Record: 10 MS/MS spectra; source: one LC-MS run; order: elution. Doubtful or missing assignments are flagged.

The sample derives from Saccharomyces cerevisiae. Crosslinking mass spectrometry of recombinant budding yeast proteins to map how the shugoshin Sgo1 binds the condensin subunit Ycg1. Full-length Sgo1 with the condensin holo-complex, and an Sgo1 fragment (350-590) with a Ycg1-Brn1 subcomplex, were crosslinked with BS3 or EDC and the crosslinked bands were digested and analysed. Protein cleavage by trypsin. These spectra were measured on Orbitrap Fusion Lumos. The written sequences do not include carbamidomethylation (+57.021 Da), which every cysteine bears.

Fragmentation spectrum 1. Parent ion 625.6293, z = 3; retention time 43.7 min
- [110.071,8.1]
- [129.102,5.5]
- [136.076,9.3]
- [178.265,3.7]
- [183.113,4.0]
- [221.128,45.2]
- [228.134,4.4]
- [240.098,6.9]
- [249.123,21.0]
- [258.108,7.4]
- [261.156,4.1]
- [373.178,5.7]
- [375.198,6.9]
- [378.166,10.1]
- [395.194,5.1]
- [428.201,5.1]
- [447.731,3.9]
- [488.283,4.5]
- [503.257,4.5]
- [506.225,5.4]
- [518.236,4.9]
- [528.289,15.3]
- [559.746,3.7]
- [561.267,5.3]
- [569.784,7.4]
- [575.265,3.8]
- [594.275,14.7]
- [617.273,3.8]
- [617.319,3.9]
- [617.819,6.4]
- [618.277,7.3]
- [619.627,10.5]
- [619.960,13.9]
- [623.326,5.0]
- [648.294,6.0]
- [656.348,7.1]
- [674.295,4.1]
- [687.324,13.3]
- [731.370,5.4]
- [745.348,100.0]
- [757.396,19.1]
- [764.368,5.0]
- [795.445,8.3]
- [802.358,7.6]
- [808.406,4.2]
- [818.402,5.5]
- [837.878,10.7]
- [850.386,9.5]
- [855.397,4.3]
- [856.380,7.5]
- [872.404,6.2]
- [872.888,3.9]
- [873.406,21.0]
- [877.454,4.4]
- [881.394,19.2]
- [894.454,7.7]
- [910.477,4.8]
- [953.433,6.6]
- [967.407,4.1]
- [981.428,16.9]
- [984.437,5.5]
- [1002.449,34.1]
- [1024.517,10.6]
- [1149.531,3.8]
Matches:
- RMENVGYMHTQPQQR 90%
Modifications: none
Calculated mass: 1873.8676 Da
Precursor mass error: -0.8 ppm
Share of listed intensity explained: 23%
Protein: Target of rapamycin complex 1 subunit TCO89 (TCO89, Q08921)
Observed mass: 1873.866 Da
Assigned peaks: imm. H = 110.071, imm. Y = 136.076, y7++ = 447.731, y4 = 528.289, b9++ = 559.746, precursor-H2O+++ = 619.627, precursor-NH3+++ = 619.960, y5 = 656.348, b11++ = 674.295, b6 = 687.324, y6 = 757.396, b7 = 850.386, y7 = 894.454, a8 = 953.433, b8 = 981.428

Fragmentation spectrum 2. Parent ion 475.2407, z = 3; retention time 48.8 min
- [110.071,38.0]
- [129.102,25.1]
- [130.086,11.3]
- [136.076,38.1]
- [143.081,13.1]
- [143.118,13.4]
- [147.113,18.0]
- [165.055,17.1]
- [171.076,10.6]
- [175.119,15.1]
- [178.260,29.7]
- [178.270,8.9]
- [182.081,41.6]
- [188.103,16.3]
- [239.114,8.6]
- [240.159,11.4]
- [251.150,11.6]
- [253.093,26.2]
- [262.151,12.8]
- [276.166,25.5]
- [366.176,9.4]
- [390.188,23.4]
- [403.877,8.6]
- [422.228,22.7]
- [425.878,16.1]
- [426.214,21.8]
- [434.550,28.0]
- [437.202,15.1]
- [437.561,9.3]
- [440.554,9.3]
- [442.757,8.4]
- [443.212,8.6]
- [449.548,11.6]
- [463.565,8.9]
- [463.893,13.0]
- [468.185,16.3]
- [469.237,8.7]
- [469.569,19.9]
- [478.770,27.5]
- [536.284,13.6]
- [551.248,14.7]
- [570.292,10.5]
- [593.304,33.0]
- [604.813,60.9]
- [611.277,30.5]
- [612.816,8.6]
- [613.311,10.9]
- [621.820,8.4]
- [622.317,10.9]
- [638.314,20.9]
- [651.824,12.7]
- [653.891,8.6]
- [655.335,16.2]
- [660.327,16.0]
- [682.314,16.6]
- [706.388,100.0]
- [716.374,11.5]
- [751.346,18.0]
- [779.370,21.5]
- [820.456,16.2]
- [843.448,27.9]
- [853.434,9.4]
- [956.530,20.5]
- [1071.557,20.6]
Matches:
- NTHDLHLRPGTY 99%
Modifications: none
Calculated mass: 1422.7004 Da
Precursor mass error: -0.1 ppm
Share of listed intensity explained: 52%
Observed mass: 1422.700 Da
Assigned peaks: imm. H = 110.071, imm. Y = 136.076, y1 = 182.081, a2 = 188.103, int. TH = 239.114, int. LH = 251.150, int. HD = 253.093, int. HDL = 366.176, y7++ = 422.228, y4 = 437.202, b4 = 468.185, precursor-H2O+++ = 469.237, precursor-NH3+++ = 469.569, y8++ = 478.770, y9++ = 536.284, y5 = 593.304, y10++ = 604.813, b11-H2O++ = 612.816, b11-NH3++ = 613.311, b11++ = 621.820, b11++ iso1 = 622.317, y11++ = 655.335, y6 = 706.388, y7 = 843.448, y8 = 956.530, y9 = 1071.557

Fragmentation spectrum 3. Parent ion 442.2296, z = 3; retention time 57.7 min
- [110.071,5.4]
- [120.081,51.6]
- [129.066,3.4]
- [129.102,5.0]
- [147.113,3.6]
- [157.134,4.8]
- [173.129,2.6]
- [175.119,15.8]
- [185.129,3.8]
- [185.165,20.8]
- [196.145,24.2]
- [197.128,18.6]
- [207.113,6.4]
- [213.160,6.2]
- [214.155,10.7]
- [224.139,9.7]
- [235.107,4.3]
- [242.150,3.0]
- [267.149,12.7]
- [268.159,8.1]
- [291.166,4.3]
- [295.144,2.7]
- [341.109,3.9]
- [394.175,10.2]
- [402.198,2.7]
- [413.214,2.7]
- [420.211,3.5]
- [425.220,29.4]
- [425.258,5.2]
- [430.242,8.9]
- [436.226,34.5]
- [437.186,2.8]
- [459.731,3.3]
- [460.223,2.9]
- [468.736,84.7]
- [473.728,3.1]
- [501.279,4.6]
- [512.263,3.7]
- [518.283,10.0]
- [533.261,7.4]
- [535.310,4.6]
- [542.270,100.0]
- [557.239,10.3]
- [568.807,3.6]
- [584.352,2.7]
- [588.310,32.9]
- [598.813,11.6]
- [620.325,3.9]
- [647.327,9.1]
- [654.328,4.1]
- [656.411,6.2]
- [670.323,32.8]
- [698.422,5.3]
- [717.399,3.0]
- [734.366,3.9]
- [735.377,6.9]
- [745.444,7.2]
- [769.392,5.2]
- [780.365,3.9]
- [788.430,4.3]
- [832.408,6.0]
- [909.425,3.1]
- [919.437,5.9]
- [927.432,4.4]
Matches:
- QLFSGQEGFRR 99%
Modifications: none
Calculated mass: 1323.6684 Da
Precursor mass error: -1.1 ppm
Share of listed intensity explained: 57%
Protein: Protein WHI3 (WHI3, P34761)
Observed mass: 1323.667 Da
Assigned peaks: imm. F = 120.081, y1 = 175.119, int. FS-CO = 207.113, a2 = 214.155, b2-H2O = 224.139, int. FS = 235.107, b2 = 242.150, y4++ = 268.159, y7++ = 425.220, precursor-H2O+++ = 436.226, y8-H2O++ = 459.731, y8-NH3++ = 460.223, y8++ = 468.736, y4-NH3 = 518.283, y9-H2O++ = 533.261, y4 = 535.310, y9++ = 542.270, y10++ = 598.813, y5-NH3 = 647.327, y7-NH3 = 832.408, y8-NH3 = 919.437

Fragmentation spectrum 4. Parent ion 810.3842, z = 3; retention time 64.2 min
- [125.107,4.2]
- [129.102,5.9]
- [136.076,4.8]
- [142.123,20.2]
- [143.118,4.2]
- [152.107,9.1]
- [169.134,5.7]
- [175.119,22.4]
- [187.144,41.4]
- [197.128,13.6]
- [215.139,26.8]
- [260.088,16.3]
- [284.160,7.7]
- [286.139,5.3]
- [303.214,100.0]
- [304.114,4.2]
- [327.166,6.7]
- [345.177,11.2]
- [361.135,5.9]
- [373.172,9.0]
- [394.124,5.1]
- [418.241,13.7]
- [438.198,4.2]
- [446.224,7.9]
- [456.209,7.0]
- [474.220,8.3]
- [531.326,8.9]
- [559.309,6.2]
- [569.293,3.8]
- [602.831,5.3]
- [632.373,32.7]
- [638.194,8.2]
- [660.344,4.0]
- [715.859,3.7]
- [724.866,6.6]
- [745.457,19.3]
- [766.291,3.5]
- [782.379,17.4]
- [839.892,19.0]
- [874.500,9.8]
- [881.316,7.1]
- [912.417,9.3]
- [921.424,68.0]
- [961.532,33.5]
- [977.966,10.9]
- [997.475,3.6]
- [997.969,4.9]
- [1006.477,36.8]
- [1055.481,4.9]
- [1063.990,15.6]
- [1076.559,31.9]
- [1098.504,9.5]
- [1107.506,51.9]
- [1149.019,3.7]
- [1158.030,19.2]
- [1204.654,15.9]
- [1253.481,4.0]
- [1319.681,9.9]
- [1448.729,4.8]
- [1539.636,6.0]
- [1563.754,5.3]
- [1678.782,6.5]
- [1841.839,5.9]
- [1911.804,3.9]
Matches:
- LTSDGIYDDEDKDSEITIDKR with an M+1 precursor 90%
Modifications: none
Calculated mass: 2427.1289 Da
Share of listed intensity explained: 88%
Observed mass: 2428.131 Da (M+1 peak)
Assigned peaks: imm. Y = 136.076, y1 = 175.119, a2 = 187.144, b2-H2O = 197.128, b2 = 215.139, int. SDG = 260.088, b3-H2O = 284.160, int. DGI = 286.139, y2 = 303.214, int. TSD = 304.114, int. TSDG = 361.135, int. EDK = 373.172, int. YDD = 394.124, y3 = 418.241, a5 = 446.224, b5-H2O = 456.209, b5 = 474.220, y4 = 531.326, b6-H2O = 569.293, y10++ = 602.831, y5 = 632.373, y11++ = 660.344, y12-H2O++ = 715.859, y12++ = 724.866, y6 = 745.457, y13++ = 782.379, y14++ = 839.892, y7 = 874.500, y15-H2O++ = 912.417, y15++ = 921.424, y8 = 961.532, y16++ = 977.966, y17-H2O++ = 997.475, y17-NH3++ = 997.969, y17++ = 1006.477, y18-NH3++ = 1055.481, y18++ = 1063.990, y9 = 1076.559, y19-H2O++ = 1098.504, y19++ = 1107.506, y20-H2O++ = 1149.019, y20++ = 1158.030, y10 = 1204.654, y11 = 1319.681, y12 = 1448.729, y13 = 1563.754, y14 = 1678.782, y15 = 1841.839

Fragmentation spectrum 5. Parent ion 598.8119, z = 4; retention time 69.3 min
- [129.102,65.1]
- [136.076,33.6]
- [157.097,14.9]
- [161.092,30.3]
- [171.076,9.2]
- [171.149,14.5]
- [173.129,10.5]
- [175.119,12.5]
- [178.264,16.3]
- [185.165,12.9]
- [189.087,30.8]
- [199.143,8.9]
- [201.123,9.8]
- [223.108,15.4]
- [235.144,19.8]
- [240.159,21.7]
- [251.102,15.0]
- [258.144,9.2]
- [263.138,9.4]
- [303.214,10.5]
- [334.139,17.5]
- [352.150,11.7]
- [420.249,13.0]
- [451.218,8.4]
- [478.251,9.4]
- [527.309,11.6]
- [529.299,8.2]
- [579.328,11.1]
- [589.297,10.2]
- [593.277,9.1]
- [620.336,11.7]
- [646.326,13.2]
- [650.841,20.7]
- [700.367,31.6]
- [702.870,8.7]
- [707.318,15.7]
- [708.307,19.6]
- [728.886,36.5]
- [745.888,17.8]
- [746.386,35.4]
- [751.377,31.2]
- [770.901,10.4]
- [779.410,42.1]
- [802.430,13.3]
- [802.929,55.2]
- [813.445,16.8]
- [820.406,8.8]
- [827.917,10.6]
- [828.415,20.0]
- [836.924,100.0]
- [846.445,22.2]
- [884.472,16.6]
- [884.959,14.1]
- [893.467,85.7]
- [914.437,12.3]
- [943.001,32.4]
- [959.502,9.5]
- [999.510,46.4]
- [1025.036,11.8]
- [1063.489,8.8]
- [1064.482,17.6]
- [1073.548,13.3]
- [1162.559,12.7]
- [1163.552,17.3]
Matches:
- GVTSYVIDTGVNINHKDFEKR 99%
Modifications: none
Calculated mass: 2391.2183 Da
Precursor mass error: +0.1 ppm
Share of listed intensity explained: 51%
Protein: Cerevisin (PRB1, P09232)
Observed mass: 2391.218 Da
Assigned peaks: a2 = 129.102, imm. Y = 136.076, b2 = 157.097, int. VT-CO = 173.129, y1 = 175.119, int. VT = 201.123, int. SY-CO = 223.108, int. YV-CO = 235.144, int. SY = 251.102, b3 = 258.144, int. YV = 263.138, y2 = 303.214, int. TSY-H2O = 334.139, int. TSY = 352.150, int. VTSY = 451.218, y4 = 579.328, b6-H2O = 589.297, y10++ = 650.841, y12++ = 728.886, y13-NH3++ = 770.901, y13++ = 779.410, y14-H2O++ = 827.917, y14-NH3++ = 828.415, y14++ = 836.924, y15-NH3++ = 884.959, y15++ = 893.467, y16++ = 943.001, y7 = 959.502, y8 = 1073.548
Another precursor seems to contribute: TSLSIKVENLNDTTEK/3 at m/z 597.98, with b2 = 189.087, y4 = 478.251, y5 = 593.277, y6 = 707.318, y7 = 820.406, y9 = 1063.489, y10 = 1162.559

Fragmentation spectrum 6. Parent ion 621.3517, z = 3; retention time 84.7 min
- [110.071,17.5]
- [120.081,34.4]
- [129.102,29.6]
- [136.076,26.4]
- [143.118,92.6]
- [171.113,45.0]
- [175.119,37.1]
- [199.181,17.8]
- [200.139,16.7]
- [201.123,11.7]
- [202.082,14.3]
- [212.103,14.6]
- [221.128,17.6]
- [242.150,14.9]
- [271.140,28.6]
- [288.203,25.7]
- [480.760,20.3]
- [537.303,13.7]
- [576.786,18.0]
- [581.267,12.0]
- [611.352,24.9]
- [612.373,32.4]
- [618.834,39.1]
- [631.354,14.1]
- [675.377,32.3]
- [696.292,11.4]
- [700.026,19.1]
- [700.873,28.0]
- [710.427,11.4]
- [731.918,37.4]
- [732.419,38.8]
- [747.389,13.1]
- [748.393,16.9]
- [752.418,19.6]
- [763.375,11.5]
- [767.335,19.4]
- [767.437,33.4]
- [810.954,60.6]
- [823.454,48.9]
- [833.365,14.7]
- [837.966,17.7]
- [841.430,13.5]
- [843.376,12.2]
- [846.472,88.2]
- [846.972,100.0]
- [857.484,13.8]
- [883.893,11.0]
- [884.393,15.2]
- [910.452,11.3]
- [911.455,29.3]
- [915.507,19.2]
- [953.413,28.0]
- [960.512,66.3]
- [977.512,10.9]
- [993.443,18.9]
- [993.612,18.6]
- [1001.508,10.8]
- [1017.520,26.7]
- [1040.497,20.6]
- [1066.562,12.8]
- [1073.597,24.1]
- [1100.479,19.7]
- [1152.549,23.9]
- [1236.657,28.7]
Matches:
- GIASALIYLHANNIVHR 99%
Modifications: none
Calculated mass: 1861.0323 Da
Precursor mass error: +0.5 ppm
Share of listed intensity explained: 54%
Protein: Serine/threonine protein kinase KIN1 (KIN1, P13185)
Observed mass: 1861.033 Da
Assigned peaks: imm. H = 110.071, imm. Y = 136.076, a2 = 143.118, b2 = 171.113, y1 = 175.119, b3 = 242.150, y8++ = 480.760, y9++ = 537.303, y10++ = 618.834, y11++ = 675.377, y12++ = 731.918, y12++ iso1 = 732.419, y6 = 752.418, y13++ = 767.437, y14++ = 810.954, y7 = 823.454, y15-NH3++ = 837.966, y15++ = 846.472, y15++ iso1 = 846.972, y8 = 960.512, y9 = 1073.597, y10 = 1236.657

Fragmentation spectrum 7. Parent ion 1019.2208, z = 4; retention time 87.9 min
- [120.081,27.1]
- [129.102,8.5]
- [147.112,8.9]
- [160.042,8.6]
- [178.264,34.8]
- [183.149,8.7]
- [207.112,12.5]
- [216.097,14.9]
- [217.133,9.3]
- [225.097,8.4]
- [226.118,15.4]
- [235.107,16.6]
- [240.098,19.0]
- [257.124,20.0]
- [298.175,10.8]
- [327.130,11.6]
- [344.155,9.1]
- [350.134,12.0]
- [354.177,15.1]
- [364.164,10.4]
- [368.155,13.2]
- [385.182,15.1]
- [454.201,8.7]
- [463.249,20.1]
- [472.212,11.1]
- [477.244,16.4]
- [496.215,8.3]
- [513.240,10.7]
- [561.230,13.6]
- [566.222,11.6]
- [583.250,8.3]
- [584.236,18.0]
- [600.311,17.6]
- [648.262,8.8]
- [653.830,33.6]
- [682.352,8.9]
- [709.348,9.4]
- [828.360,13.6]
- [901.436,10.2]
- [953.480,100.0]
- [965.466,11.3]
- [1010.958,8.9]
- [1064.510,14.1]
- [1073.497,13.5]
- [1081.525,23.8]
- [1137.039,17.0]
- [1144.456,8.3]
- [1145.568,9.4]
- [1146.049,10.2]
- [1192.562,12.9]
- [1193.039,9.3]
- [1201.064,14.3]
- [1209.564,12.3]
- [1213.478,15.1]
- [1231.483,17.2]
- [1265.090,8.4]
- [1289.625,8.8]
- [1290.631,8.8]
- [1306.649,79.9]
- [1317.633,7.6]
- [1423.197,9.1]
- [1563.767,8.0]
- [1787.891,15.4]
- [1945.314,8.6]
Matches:
- FSFSDPFSNDSPLSQQQSQQQQQQPQQPQQHSTQK 90%
Modifications: none
Calculated mass: 4072.8536 Da
Precursor mass error: +0.1 ppm
Share of listed intensity explained: 78%
Protein: Protein WHI3 (WHI3, P34761)
Observed mass: 4072.854 Da
Assigned peaks: imm. F = 120.081, y1-H2O = 129.102, y1 = 147.112, a2 = 207.112, int. SQ = 216.097, int. HS = 225.097, int. QP = 226.118, b2 = 235.107, int. QQ = 257.124, int. SPL = 298.175, int. SQQ = 344.155, int. FSD = 350.134, a3 = 354.177, b3-H2O = 364.164, int. QQQ = 385.182, int. QHST = 454.201, y4 = 463.249, int. SQQQ = 472.212, y8++ = 477.244, int. QQQQ = 513.240, int. PFSND = 561.230, b5-H2O = 566.222, b5 = 584.236, y5 = 600.311, int. PFSNDS = 648.262, y11++ = 653.830, int. PLSQQQ = 682.352, y12-NH3++ = 709.348, b7 = 828.360, y15-NH3++ = 901.436, y8 = 953.480, y16-NH3++ = 965.466, y9-NH3 = 1064.510, y9 = 1081.525, y19-NH3++ = 1137.039, b10 = 1144.456, y10-NH3 = 1192.562, y20-NH3++ = 1201.064, y20++ = 1209.564, b11-H2O = 1213.478, b11 = 1231.483, y21-NH3++ = 1265.090, y11-NH3 = 1289.625, y11-NH3 iso1 = 1290.631, y11 = 1306.649

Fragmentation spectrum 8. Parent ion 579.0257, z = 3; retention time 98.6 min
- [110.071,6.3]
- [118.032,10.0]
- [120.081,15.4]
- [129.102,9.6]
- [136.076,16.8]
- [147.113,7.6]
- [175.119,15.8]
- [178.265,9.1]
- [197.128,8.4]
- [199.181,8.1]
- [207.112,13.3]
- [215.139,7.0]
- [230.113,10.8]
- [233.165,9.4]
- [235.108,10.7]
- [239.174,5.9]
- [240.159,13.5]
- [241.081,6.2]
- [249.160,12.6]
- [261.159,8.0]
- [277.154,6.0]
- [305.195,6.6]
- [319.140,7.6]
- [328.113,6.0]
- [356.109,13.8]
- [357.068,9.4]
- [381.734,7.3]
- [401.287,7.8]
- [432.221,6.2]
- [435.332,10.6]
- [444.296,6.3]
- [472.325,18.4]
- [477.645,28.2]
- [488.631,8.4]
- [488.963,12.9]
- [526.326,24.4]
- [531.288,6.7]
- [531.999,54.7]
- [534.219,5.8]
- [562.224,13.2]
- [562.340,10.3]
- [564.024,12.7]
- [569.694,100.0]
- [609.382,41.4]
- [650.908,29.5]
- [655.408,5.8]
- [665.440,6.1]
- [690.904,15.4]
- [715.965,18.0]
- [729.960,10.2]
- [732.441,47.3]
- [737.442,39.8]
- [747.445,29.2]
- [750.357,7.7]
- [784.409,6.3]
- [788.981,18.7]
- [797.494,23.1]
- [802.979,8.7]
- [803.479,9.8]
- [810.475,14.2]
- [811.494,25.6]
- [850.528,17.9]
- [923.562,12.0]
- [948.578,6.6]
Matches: no peptide assigned
Observed mass: 1734.055 Da

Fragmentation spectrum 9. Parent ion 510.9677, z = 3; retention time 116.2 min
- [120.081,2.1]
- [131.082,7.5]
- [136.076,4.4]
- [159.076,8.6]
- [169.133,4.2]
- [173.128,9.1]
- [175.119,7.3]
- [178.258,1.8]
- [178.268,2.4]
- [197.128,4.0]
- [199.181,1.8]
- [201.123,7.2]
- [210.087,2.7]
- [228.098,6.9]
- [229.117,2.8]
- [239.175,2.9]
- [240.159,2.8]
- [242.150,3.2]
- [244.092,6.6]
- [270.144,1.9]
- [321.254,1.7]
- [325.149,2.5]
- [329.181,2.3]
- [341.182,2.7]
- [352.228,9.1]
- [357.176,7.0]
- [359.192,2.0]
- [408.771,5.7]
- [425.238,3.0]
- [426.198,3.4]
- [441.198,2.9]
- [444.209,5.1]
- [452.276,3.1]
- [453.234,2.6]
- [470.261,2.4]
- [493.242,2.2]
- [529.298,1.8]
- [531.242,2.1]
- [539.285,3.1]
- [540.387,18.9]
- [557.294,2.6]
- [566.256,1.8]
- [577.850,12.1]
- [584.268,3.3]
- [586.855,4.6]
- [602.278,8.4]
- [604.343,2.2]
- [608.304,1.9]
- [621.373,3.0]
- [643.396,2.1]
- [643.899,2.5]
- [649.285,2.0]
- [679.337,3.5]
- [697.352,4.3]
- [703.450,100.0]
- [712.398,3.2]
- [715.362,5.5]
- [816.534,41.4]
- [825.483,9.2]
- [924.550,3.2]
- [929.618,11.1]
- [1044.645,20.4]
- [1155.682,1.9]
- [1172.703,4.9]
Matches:
- SAGDISAINIKSVKK 75%
- SAGDISAIINKSVKK 15%
Two adjacent residues could be the other way round.
Observed mass: 1529.881 Da
Assigned peaks (best match): a2 = 131.082, b2 = 159.076, int. AGD = 244.092, int. AGDI = 357.176, y7++ = 408.771, b5-H2O = 426.198, b5 = 444.209, b6 = 531.242, b7-H2O = 584.268, b7 = 602.278, b8-H2O = 697.352, b8 = 715.362, y7 = 816.534, y8 = 929.618

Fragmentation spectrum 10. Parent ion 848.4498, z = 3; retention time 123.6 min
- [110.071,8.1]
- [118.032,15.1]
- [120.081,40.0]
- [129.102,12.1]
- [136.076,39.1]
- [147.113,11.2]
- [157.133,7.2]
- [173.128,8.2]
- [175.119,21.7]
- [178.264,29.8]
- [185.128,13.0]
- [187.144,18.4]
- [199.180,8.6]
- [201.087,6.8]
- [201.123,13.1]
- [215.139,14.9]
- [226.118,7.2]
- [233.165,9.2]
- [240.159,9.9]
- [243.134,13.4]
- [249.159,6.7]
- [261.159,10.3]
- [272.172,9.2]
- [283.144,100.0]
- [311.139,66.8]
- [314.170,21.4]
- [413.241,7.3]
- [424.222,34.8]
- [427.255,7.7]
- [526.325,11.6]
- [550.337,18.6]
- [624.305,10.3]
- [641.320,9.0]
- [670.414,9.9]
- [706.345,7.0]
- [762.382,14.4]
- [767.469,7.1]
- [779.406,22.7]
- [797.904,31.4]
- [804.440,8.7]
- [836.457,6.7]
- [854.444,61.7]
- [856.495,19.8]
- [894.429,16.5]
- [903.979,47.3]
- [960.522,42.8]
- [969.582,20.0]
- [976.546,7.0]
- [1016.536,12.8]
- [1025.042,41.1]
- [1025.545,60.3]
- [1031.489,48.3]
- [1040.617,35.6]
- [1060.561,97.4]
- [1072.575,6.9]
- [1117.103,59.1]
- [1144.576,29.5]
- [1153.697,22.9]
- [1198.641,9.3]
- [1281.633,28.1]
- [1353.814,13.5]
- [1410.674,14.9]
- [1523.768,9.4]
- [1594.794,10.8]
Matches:
- FYIAELVLALEHLHDNDIVYR 99%
Modifications: none
Calculated mass: 2542.3220 Da
Precursor mass error: +2.2 ppm
Share of listed intensity explained: 77%
Protein: Serine/threonine-protein kinase SCH9 (SCH9, P11792)
Observed mass: 2542.328 Da
Assigned peaks: imm. H = 110.071, imm. F = 120.081, imm. Y = 136.076, int. IA-CO = 157.133, y1 = 175.119, int. IA = 185.128, int. AE = 201.087, int. EL-CO = 215.139, int. EL = 243.134, a2 = 283.144, b2 = 311.139, int. IAE = 314.170, int. AELV = 413.241, b3 = 424.222, int. IAEL = 427.255, y4 = 550.337, b5 = 624.305, y10++ = 641.320, y12++ = 762.382, y6 = 779.406, y13++ = 797.904, b7 = 836.457, y14++ = 854.444, y7 = 894.429, y15++ = 903.979, y16++ = 960.522, y17-NH3++ = 1016.536, y17++ = 1025.042, y17++ iso1 = 1025.545, y8 = 1031.489, y18++ = 1060.561, y19++ = 1117.103, y9 = 1144.576, y20++ = 1198.641, y10 = 1281.633, y11 = 1410.674, y12 = 1523.768, y13 = 1594.794